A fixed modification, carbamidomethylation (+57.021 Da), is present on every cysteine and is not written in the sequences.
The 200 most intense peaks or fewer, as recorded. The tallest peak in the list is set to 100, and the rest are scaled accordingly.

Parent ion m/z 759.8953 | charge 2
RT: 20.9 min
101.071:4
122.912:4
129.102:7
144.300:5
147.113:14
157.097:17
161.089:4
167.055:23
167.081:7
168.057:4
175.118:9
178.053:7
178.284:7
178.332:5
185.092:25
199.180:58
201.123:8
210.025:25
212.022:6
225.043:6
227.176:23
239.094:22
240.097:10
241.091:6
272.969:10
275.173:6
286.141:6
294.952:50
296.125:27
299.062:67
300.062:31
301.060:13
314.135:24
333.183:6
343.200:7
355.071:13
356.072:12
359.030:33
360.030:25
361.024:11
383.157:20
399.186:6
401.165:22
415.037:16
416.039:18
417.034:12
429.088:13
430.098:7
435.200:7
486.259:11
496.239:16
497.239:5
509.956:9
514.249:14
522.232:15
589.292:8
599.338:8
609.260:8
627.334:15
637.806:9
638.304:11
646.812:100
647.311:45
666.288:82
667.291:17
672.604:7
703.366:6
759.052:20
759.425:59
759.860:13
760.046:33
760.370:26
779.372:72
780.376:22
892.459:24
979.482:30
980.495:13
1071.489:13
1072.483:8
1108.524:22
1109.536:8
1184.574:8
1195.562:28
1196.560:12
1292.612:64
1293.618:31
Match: ILPSESILGSSCQK - 99%
Chemical formula: C64H111N17O23S
Calculated monoisotopic mass: 1517.7759 Da
Intensity explained: 53%
Bonds covered: 12 of 13
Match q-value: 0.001
Neutral mass: 1517.776 Da
Order not fixed by the main ion series: none
Marked peaks: 147.113 y1; 275.173 y2; 435.200 y3; 522.232 y4; 609.260 y5; 666.288 y6; 779.372 y7; 892.459 y8; 979.482 y9; 1108.524 y10; 1195.562 y11; 1292.612 y12; 646.812 y12(2+); 227.176 b2; 627.334 b6; 129.102 y1-H2O; 637.806 y12-H2O(2+); 638.304 y12-NH3(2+); 199.180 a2; 599.338 a6; 157.097 internal PS-CO; 167.081 internal PS-H2O; 185.092 internal PS; 201.123 internal SI; 296.125 internal PSE-H2O; 314.135 internal PSE; 401.165 internal PSES; 514.249 internal PSESI; 101.071 Imm-Q; 647.311 y12(2+) isotope; 667.291 y6 isotope; 780.376 y7 isotope; 1109.536 y10 isotope; 1196.560 y11 isotope; 1293.618 y12 isotope

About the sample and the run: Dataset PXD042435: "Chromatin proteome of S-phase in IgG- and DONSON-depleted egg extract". This sample is of Xenopus laevis origin. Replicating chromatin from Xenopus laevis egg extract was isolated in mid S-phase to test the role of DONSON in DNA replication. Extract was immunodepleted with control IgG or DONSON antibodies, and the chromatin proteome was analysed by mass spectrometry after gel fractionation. Conditions of this sample: material: egg extract replicating chromatin; fraction: band 03. Digest: trypsin. The spectra were recorded on Orbitrap Fusion Lumos.